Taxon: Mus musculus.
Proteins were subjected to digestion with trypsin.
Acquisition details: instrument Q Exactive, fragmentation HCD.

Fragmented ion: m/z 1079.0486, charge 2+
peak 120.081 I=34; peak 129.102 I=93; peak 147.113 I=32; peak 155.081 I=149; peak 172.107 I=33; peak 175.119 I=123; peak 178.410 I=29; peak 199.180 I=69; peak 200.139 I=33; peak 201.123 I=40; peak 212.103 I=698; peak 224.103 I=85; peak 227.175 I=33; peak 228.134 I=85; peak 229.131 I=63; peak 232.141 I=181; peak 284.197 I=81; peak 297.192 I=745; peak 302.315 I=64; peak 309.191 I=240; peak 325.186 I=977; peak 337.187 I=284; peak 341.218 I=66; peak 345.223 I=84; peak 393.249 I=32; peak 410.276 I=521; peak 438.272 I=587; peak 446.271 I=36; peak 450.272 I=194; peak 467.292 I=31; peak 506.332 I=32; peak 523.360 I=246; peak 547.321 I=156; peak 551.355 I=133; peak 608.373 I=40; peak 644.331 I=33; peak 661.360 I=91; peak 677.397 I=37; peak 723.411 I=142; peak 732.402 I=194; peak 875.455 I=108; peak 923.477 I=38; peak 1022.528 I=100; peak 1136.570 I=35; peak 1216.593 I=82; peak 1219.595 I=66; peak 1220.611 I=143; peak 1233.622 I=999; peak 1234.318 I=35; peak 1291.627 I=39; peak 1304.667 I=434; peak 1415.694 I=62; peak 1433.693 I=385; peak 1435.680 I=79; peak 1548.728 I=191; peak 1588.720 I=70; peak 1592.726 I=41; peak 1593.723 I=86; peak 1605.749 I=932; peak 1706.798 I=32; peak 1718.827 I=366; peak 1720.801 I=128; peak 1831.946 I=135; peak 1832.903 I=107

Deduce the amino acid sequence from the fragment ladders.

Given a precursor m/z of 1079.0486 and a charge of 2+, the neutral mass equals 2156.083 Da.

The y-ion series, read from the C-terminus, with a start of 19.018 (water plus a proton):
y1 175.119: +156.101 = R
y2 232.141: +57.022 = G
y3 345.223: +113.082 = L/I
y4 446.271: +101.048 = T
y5 547.321: +101.050 = T
y6 661.360: +114.039 = N
y7 732.402: +71.042 = A
y(n) 1291.627: +559.225 = a gap, left open
y(n) 1832.903: +541.276 = a gap, left open
Gap between the last y ion and the whole peptide (MH+): 324.19 = a gap, left open

b series, read from the N-terminus, beginning at a proton (1.007):
b2 155.081: +154.074 = a gap consistent with G + P
b3 212.103: +57.022 = G
b4 325.186: +113.083 = L/I
b5 438.272: +113.086 = L/I
b6 551.355: +113.083 = L/I
b7 608.373: +57.018 = G

Joining the ladders at b 608.373 and y 1291.627: 258.10 = maybe E + E

What the steps support is <gap 154.074>GLLLG<gap 258.10><gap 559.225>ANTTLGR; they leave the rest open. Leu and Ile weigh the same, so both are written L.

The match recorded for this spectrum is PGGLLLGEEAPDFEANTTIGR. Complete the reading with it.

The gap of 154.074 is PG, calculated 154.074.
The gap of 258.10 is EE, calculated 258.085.
The gap of 559.225 is APDFE, calculated 559.228.
The whole peptide comes to 2156.075 Da, against 2156.083 measured.

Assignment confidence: 99%
Identified fragments:
ion	m/z
b(4)	325.186
a(4)	297.192
b(3)	212.103
b(5)	438.272
a(5)	410.276
a(6)	523.360
y(7)	732.402
y(2)	232.141
y(5)	547.321
b(2)	155.081
b(6)	551.355
y(1)	175.119
y(17)	1832.903
y(6)	661.360
b(16)-17	1593.723
int. GGL	228.134
y(3)	345.223
int. GLL	284.197
y(15)-18	1588.720
int. GGLL	341.218
b(7)	608.373
y(12)	1291.627
y(4)	446.271
imm. F	120.081
y(6)-17	644.331